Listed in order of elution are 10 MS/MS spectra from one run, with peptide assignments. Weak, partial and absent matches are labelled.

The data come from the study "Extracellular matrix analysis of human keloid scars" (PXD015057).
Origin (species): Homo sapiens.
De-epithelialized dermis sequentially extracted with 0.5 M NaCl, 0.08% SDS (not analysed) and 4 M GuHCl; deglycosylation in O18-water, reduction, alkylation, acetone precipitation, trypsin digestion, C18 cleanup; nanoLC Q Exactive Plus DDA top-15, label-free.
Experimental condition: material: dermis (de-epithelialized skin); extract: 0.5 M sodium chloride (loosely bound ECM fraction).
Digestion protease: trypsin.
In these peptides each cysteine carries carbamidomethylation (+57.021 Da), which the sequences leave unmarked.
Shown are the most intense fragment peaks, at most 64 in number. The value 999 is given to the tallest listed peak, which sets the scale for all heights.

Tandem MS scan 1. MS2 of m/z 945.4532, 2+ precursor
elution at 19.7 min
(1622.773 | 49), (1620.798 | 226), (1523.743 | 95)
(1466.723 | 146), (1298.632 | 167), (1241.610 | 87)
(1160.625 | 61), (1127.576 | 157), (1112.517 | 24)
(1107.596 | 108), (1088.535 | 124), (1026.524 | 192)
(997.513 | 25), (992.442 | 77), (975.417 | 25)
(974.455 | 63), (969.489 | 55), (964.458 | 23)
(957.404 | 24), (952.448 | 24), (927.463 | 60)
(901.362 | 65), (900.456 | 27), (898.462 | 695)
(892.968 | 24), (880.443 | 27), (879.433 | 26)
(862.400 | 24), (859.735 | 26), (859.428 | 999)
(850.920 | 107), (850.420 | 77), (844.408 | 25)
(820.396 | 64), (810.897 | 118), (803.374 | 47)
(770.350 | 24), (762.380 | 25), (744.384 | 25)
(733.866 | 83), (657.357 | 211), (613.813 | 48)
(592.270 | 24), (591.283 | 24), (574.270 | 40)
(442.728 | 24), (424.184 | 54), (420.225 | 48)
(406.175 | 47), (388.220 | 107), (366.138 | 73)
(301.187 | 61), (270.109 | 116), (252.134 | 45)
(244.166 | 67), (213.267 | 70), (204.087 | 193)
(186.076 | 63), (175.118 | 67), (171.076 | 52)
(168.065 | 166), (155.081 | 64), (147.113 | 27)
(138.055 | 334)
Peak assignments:
y1 +K	147.113
y2 +P	244.166
y3 +G	301.187
y4 +S	388.220
y7 +P[Oxidation]GV	657.357
y8 +S	744.384
y10 +PG	898.462
y12 +GA	1026.524
y13 +T	1127.576
y14 +N	1241.610
y15 +G	1298.632
y17 +PA	1466.723
y17^2+	733.866
y18 +G	1523.743
y18^2+	762.380
y19 +P	1620.798
y19^2+	810.897
y20^2+ +P	859.428
b3 +DGP	270.109
b5 +PG	424.184
b7 +PA	592.270
b12	992.442
y10-H2O	880.443
y20-H2O^2+	850.420
y20-NH3^2+	850.920
y21-NH3^2+	879.433
b5-H2O	406.175
b12-NH3	975.417
int GP	155.081
int P[Oxidation]G	171.076
int GPP	252.134
int PPGPA	420.225
Candidates:
* DGPPGPAGNTGAPGSP[Oxidation]GVSGPK, favoured, 70%
* something else, outside chance, 30%

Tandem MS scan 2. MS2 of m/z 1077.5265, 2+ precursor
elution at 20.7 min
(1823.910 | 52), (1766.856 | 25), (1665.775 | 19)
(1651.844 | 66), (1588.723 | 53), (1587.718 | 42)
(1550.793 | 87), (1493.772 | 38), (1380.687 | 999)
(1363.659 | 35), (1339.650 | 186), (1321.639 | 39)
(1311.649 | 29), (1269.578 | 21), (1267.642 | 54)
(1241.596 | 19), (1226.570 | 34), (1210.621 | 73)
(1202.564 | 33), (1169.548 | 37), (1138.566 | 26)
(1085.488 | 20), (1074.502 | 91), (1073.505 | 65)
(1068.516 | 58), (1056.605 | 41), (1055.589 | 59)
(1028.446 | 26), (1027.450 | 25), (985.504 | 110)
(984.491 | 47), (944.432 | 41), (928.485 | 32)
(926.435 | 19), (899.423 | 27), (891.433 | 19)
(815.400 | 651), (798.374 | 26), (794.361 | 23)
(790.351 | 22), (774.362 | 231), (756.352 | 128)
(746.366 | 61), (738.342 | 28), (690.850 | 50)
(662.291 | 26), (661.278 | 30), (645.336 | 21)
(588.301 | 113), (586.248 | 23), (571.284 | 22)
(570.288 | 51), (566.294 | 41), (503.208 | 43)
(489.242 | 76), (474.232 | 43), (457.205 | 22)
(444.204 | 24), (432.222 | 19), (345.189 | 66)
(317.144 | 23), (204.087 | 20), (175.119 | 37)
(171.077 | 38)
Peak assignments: no ion series assigned
Candidates: not identified

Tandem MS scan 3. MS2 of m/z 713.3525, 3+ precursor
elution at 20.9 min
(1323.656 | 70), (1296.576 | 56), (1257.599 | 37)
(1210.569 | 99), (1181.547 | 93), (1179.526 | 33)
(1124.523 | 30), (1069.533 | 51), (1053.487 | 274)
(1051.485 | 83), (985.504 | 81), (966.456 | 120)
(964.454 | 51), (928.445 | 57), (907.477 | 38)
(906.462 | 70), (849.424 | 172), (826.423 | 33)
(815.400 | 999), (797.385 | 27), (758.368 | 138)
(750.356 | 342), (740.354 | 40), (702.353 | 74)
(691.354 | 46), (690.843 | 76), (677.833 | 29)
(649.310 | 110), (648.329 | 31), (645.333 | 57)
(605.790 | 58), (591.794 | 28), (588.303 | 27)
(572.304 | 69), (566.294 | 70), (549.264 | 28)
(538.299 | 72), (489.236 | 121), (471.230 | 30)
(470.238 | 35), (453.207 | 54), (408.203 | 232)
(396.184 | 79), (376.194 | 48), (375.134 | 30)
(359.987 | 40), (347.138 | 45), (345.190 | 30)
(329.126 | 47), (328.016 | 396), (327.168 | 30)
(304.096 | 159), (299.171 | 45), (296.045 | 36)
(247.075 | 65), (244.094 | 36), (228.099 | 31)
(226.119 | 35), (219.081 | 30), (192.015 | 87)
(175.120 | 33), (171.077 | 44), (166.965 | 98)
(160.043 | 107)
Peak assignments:
y1 +R	175.120
y3 +P[Oxidation]G	345.190
y5 +GS	489.236
y6 +V	588.303
y7 +G	645.333
y8 +G	702.353
y9 +P[Oxidation]	815.400
y9^2+	408.203
y11 +GI	985.504
y15^2+	690.843
y18^2+ +TGL	826.423
b8	758.368
b10 +P[Oxidation]G	928.445
b13 +PQG	1210.569
b13^2+	605.790
b14 +I	1323.656
y5-H2O	471.230
y9-H2O	797.385
b8-H2O	740.354
precursor^2+	1069.533
int P[Oxidation]GG	228.099
int QGI	299.171
int P[Oxidation]GGV	327.168
int P[Oxidation]GPQG	453.207
int P[Oxidation]GPQGI	566.294
Candidates:
* GEKGDTGLP[Oxidation]GPQGIP[Oxidation]GGVGSP[Oxidation]GR, favoured, 70%
* something else, outside chance, 30%

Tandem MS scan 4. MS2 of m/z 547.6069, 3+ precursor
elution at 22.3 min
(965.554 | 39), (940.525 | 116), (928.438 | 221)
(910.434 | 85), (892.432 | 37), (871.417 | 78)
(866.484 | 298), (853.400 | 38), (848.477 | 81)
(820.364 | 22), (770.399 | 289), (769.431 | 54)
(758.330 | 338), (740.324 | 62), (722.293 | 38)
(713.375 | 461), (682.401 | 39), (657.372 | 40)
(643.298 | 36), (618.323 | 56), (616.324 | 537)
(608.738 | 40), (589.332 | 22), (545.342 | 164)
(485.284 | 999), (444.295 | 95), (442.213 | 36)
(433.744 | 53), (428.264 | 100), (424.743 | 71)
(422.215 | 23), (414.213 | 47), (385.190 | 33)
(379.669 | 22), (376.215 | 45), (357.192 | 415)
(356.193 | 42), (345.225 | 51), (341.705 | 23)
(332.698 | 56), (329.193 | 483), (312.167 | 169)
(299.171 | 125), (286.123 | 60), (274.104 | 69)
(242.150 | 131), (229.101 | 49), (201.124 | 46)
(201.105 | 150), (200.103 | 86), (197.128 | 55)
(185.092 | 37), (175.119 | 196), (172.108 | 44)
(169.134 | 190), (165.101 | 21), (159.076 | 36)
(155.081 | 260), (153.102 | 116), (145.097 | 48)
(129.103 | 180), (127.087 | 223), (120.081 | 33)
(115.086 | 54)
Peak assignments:
y1 +R	175.119
y3 +PG	329.193
y3^2+	165.101
y4 +V	428.264
y5 +G	485.284
y6 +M	616.324
y7 +P	713.375
y7^2+	357.192
y8 +G	770.399
b3 +GP[Oxidation]K	299.171
b4 +G	356.193
b7 +ETG	643.298
b8 +D	758.330
b8^2+	379.669
b9 +L	871.417
b10 +G	928.438
y3-NH3	312.167
b8-H2O	740.324
b9-H2O	853.400
b10-H2O	910.434
int GP-CO	127.087
int GP	155.081
int TG	159.076
int VP-CO	169.134
int VP	197.128
int PM-CO	201.105
int PM	229.101
int P[Oxidation]K	242.150
int TGD	274.104
int GPM	286.123
int PMGV	385.190
Candidates:
* GP[Oxidation]KGETGDLGPMGVPGR, uncertain, 55%
* something else, uncertain, 45%

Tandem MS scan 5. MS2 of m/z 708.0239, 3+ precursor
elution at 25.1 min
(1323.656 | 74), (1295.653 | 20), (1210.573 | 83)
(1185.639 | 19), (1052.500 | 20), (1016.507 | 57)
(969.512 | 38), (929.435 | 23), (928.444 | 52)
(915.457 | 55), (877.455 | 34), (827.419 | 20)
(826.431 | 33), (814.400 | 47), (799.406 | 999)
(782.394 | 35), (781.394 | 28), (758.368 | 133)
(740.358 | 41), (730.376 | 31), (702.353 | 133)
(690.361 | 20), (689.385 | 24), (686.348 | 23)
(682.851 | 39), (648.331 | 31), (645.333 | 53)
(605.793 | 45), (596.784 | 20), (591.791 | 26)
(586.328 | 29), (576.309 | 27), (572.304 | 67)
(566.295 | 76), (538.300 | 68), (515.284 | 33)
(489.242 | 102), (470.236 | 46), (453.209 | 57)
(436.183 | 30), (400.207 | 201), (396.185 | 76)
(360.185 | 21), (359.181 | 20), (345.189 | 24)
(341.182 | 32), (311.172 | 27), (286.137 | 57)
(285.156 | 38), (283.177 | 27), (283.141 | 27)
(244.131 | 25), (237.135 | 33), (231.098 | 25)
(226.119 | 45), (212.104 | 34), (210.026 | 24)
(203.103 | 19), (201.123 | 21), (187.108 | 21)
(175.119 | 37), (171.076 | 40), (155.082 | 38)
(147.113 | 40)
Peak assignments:
y1 +R	175.119
y3 +P[Oxidation]G	345.189
y5 +GS	489.242
y7 +GV	645.333
y8 +G	702.353
y9 +P	799.406
y9^2+	400.207
y11 +GI	969.512
y15^2+	682.851
b8	758.368
b10 +P[Oxidation]G	928.444
b13 +PQG	1210.573
b13^2+	605.793
b14 +I	1323.656
y9-H2O	781.394
b8-H2O	740.358
b13-H2O^2+	596.784
a8	730.376
a14	1295.653
int GP	155.082
int P[Oxidation]G	171.076
int PGG	212.104
int PQ	226.119
int VGS	244.131
int GPQ	283.141
int PGGV	311.172
int GLP[Oxidation]G	341.182
int P[Oxidation]GPQ	396.185
int P[Oxidation]GPQG	453.209
int P[Oxidation]GPQGI	566.295
Candidates:
* GEKGDTGLP[Oxidation]GPQGIPGGVGSP[Oxidation]GR, uncertain, 40%
* something else, uncertain, 60%

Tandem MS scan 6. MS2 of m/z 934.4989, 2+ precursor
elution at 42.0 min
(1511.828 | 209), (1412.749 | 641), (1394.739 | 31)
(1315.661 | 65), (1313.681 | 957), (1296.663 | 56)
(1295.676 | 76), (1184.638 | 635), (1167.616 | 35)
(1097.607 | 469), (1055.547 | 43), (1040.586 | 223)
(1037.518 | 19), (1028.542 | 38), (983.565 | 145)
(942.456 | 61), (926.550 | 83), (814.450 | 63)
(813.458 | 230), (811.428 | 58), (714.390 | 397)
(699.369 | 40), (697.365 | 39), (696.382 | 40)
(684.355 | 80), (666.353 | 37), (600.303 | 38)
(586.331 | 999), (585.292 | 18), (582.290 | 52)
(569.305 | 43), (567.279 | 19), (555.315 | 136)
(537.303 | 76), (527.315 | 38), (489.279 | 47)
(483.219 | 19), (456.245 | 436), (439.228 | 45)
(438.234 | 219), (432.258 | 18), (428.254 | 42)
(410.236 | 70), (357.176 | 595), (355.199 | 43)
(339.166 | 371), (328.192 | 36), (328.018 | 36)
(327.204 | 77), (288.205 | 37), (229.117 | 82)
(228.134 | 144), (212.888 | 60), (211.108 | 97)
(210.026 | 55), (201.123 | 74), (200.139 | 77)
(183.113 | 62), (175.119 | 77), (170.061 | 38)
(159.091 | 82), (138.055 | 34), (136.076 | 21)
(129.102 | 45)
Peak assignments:
y1 +R	175.119
y5	697.365
b6	699.369
b8 +EN	942.456
b9 +L	1055.547
b9-H2O	1037.518
immonium W	159.091
Candidates:
* ERQTALENLLAHWQR at M+3, outside chance, 30%
* KPTSGPEEARRPASDIR at M+1, outside chance, 15%
* something else, uncertain, 55%

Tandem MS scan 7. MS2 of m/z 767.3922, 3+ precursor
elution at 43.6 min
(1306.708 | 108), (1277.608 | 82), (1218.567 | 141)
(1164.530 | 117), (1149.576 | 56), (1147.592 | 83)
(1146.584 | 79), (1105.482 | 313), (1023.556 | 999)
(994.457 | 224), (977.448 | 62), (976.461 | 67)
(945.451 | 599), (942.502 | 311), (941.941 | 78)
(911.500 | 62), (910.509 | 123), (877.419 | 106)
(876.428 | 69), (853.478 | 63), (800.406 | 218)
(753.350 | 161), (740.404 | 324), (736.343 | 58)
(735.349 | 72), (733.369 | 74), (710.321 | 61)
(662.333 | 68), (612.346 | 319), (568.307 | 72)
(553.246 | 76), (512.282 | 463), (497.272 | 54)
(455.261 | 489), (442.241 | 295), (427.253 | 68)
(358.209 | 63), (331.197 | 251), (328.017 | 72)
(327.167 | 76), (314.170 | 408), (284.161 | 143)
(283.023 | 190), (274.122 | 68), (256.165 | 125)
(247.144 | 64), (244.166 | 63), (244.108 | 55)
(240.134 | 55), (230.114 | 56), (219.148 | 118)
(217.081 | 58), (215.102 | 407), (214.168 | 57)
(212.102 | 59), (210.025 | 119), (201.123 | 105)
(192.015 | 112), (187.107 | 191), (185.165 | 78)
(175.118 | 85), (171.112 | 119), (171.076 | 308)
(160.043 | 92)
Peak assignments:
y1 +R	175.118
y4 +P[Oxidation]GP	442.241
y6 +GL	612.346
y7 +Q	740.404
y9 +GI	910.509
y10 +P[Oxidation]	1023.556
y10^2+	512.282
y13 +P[Oxidation]GL	1306.708
b8	753.350
b11 +P[Oxidation]GA	994.457
b13 +P[Oxidation]G	1164.530
b14 +L	1277.608
int P[Oxidation]GL	284.161
Candidates:
* GVQGPQGEP[Oxidation]GAP[Oxidation]GLP[Oxidation]GIQGLP[Oxidation]GPR, outside chance, 35%
* something else, favoured, 65%

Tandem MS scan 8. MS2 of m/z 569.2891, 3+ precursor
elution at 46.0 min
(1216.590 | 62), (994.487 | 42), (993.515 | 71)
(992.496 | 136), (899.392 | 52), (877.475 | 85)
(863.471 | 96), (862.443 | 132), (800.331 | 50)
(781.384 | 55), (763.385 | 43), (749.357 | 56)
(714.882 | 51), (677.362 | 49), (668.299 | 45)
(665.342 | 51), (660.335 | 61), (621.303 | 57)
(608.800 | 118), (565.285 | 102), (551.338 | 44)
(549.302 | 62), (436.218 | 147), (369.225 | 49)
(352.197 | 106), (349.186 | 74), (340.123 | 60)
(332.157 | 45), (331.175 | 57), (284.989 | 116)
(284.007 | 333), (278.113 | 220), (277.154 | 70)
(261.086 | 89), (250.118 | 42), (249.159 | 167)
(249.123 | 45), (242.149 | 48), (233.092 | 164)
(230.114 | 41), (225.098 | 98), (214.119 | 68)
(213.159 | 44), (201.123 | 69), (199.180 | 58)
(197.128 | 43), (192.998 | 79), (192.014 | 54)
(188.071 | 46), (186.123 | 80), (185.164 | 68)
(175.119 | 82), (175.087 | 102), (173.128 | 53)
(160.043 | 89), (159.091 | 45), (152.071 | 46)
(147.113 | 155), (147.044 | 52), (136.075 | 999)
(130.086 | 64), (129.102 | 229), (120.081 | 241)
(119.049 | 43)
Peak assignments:
y1 +K	147.113
y2 +W[Oxidation]	349.186
y3 +S	436.218
y4 +I	549.302
y5 +Q	677.362
y7 +SI	877.475
y8 +D	992.496
y9^2+ +H	565.285
y10 +S	1216.590
y10^2+	608.800
y11^2+ +I	665.342
y12^2+ +V	714.882
b2 +YN	278.113
y1-H2O	129.102
y1-NH3	130.086
y2-H2O	331.175
y2-NH3	332.157
y5-NH3	660.335
y13-NH3^2+	763.385
b2-NH3	261.086
b8-NH3	899.392
a2	250.118
int IS-CO	173.128
int VI-CO	185.164
int NV-CO	186.123
int IS	201.123
int VI	213.159
int NV	214.119
int SH	225.098
int IQ	242.149
int SHD	340.123
immonium Y	136.075
immonium W	159.091
Candidates:
* YNVISHDSIQISW[Oxidation]K, favoured, 75%
* something else, outside chance, 25%

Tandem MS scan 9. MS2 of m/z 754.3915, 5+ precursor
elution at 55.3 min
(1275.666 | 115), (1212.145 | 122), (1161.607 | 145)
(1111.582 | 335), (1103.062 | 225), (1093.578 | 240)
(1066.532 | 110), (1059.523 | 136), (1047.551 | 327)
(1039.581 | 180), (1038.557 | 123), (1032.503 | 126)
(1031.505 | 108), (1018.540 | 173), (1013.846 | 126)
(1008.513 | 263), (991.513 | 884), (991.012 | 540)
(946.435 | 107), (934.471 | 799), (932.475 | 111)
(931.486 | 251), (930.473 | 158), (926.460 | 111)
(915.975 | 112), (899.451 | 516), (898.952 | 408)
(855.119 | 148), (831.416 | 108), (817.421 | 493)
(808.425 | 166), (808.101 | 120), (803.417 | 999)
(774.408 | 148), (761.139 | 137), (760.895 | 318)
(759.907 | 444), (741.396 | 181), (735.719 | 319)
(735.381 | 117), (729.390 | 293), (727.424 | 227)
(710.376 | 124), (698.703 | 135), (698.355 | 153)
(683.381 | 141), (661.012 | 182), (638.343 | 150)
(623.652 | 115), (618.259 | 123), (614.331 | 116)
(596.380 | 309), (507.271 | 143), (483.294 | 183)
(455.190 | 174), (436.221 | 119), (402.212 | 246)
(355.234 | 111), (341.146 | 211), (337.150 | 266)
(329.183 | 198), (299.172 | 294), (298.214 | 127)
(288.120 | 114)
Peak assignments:
y4	507.271
y7 +PAQ	803.417
y7^2+	402.212
y9 +SK	1018.540
y11 +KE	1275.666
y11^2+	638.343
y13^2+ +KD	759.907
y14^2+ +N[Deamidated]	817.421
y15^2+ +Y	898.952
y16^2+ +A	934.471
y17^2+ +I	991.012
y17^3+	661.012
y18^2+ +I	1047.551
y18^3+	698.703
y19^2+ +Q	1111.582
y19^3+	741.396
y20^3+ +V	774.408
y21^3+ +T	808.101
y26^3+	1013.846
b3 +AII	298.214
b5 +QG	483.294
b6 +L	596.380
b7 +M	727.424
y14-H2O^2+	808.425
y18-H2O^2+	1038.557
y19-NH3^2+	1103.062
int IQG	299.172
int TVQ	329.183
int PDQ	341.146
int IIQ	355.234
int PDQN	455.190
y15^2+ isotope	899.451
y17^2+ isotope	991.513
Candidates:
* AIIQGLMPDQNYTVQIIAYN[Deamidated]KDKESKPAQGQFR at M+2, probable, 90%

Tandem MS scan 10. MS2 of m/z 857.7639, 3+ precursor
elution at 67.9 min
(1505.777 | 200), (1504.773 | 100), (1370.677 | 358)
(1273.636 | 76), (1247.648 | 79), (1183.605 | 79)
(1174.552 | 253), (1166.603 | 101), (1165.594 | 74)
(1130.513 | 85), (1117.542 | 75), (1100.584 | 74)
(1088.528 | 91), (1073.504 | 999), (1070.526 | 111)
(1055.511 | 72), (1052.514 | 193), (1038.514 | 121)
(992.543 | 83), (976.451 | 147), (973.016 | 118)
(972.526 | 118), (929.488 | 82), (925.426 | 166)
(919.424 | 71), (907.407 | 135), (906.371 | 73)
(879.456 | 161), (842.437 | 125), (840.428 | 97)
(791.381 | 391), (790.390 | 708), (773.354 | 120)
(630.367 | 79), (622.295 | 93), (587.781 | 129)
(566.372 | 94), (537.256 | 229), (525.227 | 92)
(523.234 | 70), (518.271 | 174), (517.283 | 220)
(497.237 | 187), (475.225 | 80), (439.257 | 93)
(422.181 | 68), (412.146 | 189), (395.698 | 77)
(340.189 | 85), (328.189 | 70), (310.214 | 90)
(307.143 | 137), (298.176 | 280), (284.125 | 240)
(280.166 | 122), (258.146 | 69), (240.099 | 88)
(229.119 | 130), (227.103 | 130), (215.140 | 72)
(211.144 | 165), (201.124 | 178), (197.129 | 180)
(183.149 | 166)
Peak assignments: no ion series assigned
Candidates: unidentified